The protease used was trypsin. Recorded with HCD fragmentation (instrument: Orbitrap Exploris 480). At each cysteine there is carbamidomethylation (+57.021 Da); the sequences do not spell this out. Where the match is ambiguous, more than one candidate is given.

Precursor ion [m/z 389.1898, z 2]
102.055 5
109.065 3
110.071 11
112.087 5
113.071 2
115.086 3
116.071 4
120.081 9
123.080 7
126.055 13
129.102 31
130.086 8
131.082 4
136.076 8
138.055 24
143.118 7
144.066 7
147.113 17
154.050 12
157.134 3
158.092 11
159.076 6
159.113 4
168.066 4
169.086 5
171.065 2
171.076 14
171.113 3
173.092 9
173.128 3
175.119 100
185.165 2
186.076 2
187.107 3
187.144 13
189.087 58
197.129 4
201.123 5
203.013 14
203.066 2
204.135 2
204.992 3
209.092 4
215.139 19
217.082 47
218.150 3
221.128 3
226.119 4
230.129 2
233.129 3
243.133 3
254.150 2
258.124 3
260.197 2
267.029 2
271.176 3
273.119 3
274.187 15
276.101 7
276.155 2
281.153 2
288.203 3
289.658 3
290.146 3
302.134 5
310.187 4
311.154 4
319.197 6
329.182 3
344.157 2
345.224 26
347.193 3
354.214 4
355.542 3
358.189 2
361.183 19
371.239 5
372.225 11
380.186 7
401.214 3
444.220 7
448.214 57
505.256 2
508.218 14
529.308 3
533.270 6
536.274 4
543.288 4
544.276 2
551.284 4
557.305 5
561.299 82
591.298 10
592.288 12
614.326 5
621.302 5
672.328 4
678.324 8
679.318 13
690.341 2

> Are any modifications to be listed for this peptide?
No, none to report.

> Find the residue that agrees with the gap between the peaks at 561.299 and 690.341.
They sit 129.042 apart, and that matches glutamate (E) (residue mass 129.043).

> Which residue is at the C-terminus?
Arginine (R).

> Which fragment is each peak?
{"175.119": "y1 +R", "290.146": "y2 +D", "361.183": "y3 +A", "448.214": "y4 +S", "561.299": "y5 +L", "281.153": "y5(2+)", "690.341": "y6 +E", "217.082": "b2 +SE", "158.092": "y1-NH3", "273.119": "y2-NH3", "344.157": "y3-NH3", "543.288": "y5-H2O", "544.276": "y5-NH3", "672.328": "y6-H2O", "189.087": "a2", "380.186": "prec-H2O(2+)", "131.082": "int SA-CO", "159.076": "int SA", "173.128": "int LS-CO", "201.123": "int LS", "215.139": "int EL-CO", "243.133": "int EL", "102.055": "imm(E)", "112.087": "imm(R-NH3)"}

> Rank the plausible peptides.
SELSADR
Posterior probability: 99%

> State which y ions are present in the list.
y1, y2, y3, y4, y5 and y6.

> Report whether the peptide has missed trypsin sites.
The peptide contains none.

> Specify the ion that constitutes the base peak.
m/z 175.119 is labelled y1, which refers to the last residue (R), charge 1+.